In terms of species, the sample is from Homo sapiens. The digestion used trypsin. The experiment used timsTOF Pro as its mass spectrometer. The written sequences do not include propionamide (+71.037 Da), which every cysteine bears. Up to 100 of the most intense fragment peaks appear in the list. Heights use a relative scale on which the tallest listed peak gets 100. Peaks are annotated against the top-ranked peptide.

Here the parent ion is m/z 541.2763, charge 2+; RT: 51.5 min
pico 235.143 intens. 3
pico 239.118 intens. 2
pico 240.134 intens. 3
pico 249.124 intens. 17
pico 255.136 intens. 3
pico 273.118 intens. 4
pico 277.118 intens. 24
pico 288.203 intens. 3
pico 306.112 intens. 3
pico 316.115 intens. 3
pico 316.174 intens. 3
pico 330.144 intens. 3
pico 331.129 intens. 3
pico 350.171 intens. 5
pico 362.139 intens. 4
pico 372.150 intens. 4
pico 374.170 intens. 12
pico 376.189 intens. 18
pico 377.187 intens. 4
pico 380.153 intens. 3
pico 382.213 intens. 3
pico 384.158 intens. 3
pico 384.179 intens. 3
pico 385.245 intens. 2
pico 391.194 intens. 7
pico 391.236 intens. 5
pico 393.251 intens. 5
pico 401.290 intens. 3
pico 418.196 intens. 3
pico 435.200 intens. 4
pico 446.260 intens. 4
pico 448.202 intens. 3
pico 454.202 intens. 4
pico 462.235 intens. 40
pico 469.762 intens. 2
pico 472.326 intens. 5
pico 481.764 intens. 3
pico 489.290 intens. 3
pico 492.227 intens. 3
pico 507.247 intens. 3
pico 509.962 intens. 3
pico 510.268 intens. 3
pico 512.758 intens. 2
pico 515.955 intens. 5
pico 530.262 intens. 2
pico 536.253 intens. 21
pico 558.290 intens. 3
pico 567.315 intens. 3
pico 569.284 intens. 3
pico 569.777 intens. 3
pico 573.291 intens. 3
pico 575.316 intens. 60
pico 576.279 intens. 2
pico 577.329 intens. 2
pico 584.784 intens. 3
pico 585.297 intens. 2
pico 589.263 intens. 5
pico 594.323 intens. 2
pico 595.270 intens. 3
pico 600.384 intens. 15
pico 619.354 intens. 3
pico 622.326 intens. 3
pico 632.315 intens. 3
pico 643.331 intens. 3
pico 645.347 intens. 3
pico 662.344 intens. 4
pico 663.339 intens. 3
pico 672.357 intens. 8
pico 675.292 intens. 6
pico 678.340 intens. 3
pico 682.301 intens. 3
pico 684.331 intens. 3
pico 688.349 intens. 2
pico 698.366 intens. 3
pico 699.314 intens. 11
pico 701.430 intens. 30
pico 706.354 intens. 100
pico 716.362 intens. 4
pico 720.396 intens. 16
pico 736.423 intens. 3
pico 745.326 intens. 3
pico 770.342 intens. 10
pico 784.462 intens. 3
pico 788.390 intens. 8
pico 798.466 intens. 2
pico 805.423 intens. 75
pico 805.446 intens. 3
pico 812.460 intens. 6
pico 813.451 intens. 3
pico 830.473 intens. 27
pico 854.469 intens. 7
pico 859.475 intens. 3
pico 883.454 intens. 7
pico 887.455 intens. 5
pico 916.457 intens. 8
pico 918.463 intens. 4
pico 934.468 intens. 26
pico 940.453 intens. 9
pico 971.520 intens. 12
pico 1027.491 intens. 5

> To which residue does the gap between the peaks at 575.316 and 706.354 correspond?
The peaks are 131.038 apart, matching methionine (M) with residue mass 131.040.

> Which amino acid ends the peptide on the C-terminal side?
The residue is arginine (R).

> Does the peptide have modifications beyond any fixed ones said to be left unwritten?
The answer is no.

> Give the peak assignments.
391.194: y(3), 462.235: y(4), 575.316: y(5), 706.354: y(6), 805.423: y(7), 934.468: y(8), 277.118: b(2), 376.189: b(3), 273.118: y(2)-NH3, 374.170: y(3)-NH3, 558.290: y(5)-NH3, 688.349: y(6)-H2O, 788.390: y(7)-NH3, 916.457: y(8)-H2O, 249.124: a(2)

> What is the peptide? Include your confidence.
FEVMLATDR (prob. 0.99)